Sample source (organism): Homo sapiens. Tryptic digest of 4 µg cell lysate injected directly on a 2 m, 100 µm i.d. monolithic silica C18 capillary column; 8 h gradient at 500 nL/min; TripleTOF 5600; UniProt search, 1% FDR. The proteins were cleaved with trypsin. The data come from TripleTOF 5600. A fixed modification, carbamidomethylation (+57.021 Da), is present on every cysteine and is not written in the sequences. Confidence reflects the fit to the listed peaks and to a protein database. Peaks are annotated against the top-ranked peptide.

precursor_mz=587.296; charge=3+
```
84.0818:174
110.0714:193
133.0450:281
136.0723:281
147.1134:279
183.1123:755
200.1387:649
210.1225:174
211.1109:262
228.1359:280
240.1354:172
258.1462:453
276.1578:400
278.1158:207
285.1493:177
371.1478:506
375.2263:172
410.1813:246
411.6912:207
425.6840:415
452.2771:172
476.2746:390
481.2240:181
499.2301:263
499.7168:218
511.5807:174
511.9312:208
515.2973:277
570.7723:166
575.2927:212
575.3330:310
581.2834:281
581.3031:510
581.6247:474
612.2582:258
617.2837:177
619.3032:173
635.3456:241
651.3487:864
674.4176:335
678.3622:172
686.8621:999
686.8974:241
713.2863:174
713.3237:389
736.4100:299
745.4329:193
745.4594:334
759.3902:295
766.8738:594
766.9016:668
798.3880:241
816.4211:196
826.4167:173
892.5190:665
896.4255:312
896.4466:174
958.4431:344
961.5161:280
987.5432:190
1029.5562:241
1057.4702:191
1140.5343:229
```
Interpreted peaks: 686.86 = y_13²⁺, 651.35 = y_12²⁺, 892.52 = y_8, 200.14 = a_2, 766.87 = y_14²⁺, 581.30 = p-H2O³⁺, 371.15 = b_3-NH3, 581.62 = p-NH3³⁺, 258.15 = y_2-H2O, 425.68 = b_8-H2O²⁺, 276.16 = y_2, 476.27 = y_4, 674.42 = y_6, 745.46 = y_7, 575.33 = y_5, 133.05 = imm. C(cam), 228.14 = b_2, 147.11 = y_1, 515.30 = y_9²⁺, 499.23 = b_9-H2O²⁺, 211.11 = b_2-NH3, 612.26 = b_6-H2O, 410.18 = internal GNTH, 798.39 = b_15-H2O²⁺, 499.72 = b_9-NH3²⁺, 816.42 = y_15²⁺, 110.07 = imm. H, 84.08 = imm. K-NH3, 210.12 = b_2-H2O, 375.23 = y_3, 678.36 = y_13-NH3²⁺
Best candidate: QVCAGNTHFAVVTVEK [0.99]
Cleavages seen: 13 of 15; Taxon: Homo sapiens; Precursor neutral mass: 1758.866 Da; Order not fixed by the main ion series: G5-T7